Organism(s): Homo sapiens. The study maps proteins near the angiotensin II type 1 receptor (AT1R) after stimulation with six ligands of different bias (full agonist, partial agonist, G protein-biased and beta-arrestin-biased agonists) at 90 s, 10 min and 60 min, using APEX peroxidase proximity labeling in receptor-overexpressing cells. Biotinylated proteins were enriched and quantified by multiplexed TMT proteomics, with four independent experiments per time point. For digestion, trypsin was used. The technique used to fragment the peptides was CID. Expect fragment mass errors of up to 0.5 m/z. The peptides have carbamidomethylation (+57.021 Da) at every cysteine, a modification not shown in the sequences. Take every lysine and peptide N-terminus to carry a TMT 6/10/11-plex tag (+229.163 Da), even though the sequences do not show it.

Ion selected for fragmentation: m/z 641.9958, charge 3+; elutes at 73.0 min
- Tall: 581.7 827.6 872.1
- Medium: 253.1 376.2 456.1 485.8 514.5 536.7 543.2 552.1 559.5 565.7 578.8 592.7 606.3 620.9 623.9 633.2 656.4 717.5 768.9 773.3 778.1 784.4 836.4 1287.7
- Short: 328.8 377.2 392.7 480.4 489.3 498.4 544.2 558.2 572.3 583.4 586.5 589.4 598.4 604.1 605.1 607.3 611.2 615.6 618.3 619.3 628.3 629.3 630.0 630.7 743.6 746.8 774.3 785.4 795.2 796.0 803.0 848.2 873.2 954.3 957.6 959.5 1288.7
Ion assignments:
mz,ion
253.1,y2
514.5,b7++
543.2,b3
578.8,b8++
656.4,b4
743.6,b11++
778.1,b12-H2O++
784.4,b5
785.4,b5 isotope
827.6,b13-H2O++
836.4,b13++
872.1,b14++
954.3,y9
1287.7,b9
1288.7,b9 isotope
Proposed peptide: DVVLQWGEMPTSVAY
Match confidence: probable, 90%
Chemical formula: C85[13C]4H135N18[15N]O26S; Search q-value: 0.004; Precursor neutral mass: 1922.966 Da; Specificity: one end was not made by the enzyme; Stretches of unproven order: D1-V3, P10-T11, S12-V13